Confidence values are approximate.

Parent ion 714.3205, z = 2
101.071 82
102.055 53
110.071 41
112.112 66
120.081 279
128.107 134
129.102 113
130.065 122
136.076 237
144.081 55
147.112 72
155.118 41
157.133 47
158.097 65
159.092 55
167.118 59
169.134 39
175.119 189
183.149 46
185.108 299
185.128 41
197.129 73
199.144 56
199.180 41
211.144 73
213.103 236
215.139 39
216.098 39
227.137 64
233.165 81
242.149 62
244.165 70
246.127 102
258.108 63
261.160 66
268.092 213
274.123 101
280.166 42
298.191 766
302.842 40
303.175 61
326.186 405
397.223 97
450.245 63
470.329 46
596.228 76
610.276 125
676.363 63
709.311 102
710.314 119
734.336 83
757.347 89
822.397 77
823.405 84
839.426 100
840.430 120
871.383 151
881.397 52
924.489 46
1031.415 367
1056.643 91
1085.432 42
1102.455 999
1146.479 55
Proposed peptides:
1. (+26.02)-LWAC(+57.02)NFC(+57.02)FQR, 75%
Ion assignments:
101.071 → Imm-Q
112.112 → a(1)
120.081 → Imm-F
159.092 → Imm-W
175.119 → y(1)
298.191 → a(2)
303.175 → y(2)
326.186 → b(2)
397.223 → b(3)
450.245 → y(3)
610.276 → y(4)
757.347 → y(5)
871.383 → y(6)
1031.415 → y(7)
1085.432 → y(8)-NH3
1102.455 → y(8)

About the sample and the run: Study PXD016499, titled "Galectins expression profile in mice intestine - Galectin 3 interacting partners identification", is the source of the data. The sample comes from Mus musculus. Proteolytic enzyme: trypsin. For these spectra the fragmentation method was HCD.